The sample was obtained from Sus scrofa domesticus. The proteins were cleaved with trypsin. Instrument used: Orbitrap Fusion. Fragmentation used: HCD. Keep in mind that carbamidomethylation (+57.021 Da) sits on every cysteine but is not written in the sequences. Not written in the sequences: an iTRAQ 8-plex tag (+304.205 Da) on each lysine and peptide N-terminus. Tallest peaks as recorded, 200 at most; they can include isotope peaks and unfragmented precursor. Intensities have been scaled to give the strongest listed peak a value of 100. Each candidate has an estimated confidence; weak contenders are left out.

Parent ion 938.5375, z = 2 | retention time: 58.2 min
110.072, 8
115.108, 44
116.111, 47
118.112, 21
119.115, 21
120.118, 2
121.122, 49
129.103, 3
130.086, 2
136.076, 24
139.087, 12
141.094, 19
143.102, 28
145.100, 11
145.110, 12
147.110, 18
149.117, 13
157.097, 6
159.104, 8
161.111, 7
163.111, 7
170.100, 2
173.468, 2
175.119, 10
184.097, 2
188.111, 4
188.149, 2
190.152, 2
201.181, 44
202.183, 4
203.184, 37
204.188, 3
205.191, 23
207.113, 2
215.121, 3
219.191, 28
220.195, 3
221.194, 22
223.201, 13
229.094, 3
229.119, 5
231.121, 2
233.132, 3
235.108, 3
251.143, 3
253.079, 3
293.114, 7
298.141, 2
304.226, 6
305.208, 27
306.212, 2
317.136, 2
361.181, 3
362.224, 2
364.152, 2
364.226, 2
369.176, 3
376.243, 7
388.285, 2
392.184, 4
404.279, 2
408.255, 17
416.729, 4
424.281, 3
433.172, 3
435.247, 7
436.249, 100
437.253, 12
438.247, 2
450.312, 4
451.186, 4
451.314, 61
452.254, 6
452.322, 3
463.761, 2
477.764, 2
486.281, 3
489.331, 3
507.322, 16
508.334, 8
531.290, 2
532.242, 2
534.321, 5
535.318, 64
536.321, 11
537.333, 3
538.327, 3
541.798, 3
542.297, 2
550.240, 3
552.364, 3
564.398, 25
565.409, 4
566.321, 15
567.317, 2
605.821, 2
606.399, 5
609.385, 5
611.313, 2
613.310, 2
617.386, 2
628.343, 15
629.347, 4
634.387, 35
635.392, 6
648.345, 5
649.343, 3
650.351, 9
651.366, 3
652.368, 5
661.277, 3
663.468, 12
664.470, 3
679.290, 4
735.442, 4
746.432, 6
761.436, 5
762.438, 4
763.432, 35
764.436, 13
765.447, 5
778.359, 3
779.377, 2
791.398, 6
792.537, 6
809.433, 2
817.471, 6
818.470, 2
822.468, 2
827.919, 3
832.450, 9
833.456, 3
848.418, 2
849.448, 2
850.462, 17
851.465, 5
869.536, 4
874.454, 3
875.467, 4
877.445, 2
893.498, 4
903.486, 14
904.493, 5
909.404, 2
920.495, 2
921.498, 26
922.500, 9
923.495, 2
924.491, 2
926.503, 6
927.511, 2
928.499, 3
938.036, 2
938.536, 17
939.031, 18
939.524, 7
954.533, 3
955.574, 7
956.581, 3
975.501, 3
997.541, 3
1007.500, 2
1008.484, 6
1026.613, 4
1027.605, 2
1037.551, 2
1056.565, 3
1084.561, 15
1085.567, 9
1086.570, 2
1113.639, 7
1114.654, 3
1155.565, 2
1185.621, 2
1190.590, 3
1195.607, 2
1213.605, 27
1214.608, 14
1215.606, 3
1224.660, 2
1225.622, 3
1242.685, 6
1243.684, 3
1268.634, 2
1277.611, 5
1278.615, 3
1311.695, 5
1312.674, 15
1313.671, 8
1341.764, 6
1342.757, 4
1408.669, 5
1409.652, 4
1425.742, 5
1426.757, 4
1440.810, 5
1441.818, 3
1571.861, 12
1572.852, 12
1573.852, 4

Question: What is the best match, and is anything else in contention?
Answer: {"MVVESAYEVIK": "99%"}

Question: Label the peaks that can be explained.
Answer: [(436.249, "b1"), (535.318, "b2"), (451.314, "y1"), (121.122, "reporter ion"), (116.111, "reporter ion"), (115.108, "reporter ion"), (634.387, "b3"), (763.432, "b4"), (1213.605, "b8"), (921.498, "b6"), (564.398, "y2"), (136.076, "immonium Y"), (119.115, "reporter ion"), (118.112, "reporter ion"), (939.031, "precursor^2 M+1"), (850.462, "b5"), (938.536, "precursor^2"), (408.255, "a1"), (507.322, "a2"), (1084.561, "b7"), (1312.674, "b9"), (1214.608, "b8 M+1"), (903.486, "b6-H2O"), (764.436, "b4 M+1"), (663.468, "y3"), (437.253, "b1 M+1"), (536.321, "b2 M+1"), (832.450, "b5-H2O"), (922.500, "b6 M+1"), (1085.567, "b7 M+1"), (1313.671, "b9 M+1"), (1113.639, "y7"), (293.114, "int(YE)"), (955.574, "y5"), (635.392, "b3 M+1"), (1242.685, "y8"), (1341.764, "y9"), (606.399, "a3"), (904.493, "b6-H2O M+1"), (1440.810, "y10"), (851.465, "b5 M+1"), (229.119, "int(VE)"), (1425.742, "b10"), (893.498, "a6"), (1026.613, "y6"), (1342.757, "y9 M+1"), (1426.757, "b10 M+1"), (452.322, "y1 M+1"), (1056.565, "a7"), (1243.684, "y8 M+1"), (833.456, "b5-H2O M+1"), (956.581, "y5 M+1"), (1215.606, "b8 M+2"), (1441.818, "y10 M+1"), (664.470, "y3 M+1"), (235.108, "int(AY)"), (923.495, "b6 M+2"), (1195.607, "b8-H2O"), (822.468, "a5"), (1224.660, "y8-H2O"), (364.152, "int(AYE)"), (207.113, "int(AY-CO)"), (120.118, "reporter ion"), (924.491, "b6 M+3"), (1086.570, "b7 M+2")]

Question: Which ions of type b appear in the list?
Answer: b1, b2, b3, b4, b5, b6, b7, b8, b9 and b10.

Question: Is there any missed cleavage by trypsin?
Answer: None present.

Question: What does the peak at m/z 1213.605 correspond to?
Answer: The ion at m/z 1213.605 is b8, corresponding to the first 8 residues (MVVESAYE), charge 1+.